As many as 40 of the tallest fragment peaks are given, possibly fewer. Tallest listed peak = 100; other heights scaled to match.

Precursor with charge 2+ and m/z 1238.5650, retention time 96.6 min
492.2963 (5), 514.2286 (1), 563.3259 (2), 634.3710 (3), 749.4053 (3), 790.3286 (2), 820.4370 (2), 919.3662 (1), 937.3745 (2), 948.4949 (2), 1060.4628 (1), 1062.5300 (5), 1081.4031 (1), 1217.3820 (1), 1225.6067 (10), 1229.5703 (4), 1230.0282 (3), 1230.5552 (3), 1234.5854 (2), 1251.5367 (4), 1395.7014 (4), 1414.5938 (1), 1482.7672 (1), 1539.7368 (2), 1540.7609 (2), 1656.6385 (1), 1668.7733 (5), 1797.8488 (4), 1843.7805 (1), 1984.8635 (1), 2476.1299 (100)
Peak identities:
y4 492.2963
y5 +A 563.3259
y6 +A 634.3710
y7 +D 749.4053
y8 +A 820.4370
y9 +Q 948.4949
y10 +N 1062.5300
y11 +Y 1225.6067
y13 +GI 1395.7014
y15 +GS 1539.7368
y16 +E 1668.7733
y17 +E 1797.8488
b8 937.3745
b12 1251.5367
b13 +Y 1414.5938
b19 1984.8635
b7-H2O 790.3286
b8-H2O 919.3662
p-H2O^2+ 1229.5703
p 2476.1299
Potential peptides:
* EDISSFEEGSGIYNQADAAGFIR 99%
Elemental formula: C107H158N28O40; Explained intensity: 90%; Backbone bonds with an ion: 12 of 22

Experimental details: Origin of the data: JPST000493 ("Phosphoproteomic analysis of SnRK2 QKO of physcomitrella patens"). The sample: organism: Physcomitrella patens. Peptides were generated by digestion with trypsin. MS/MS acquired on TripleTOF 5600.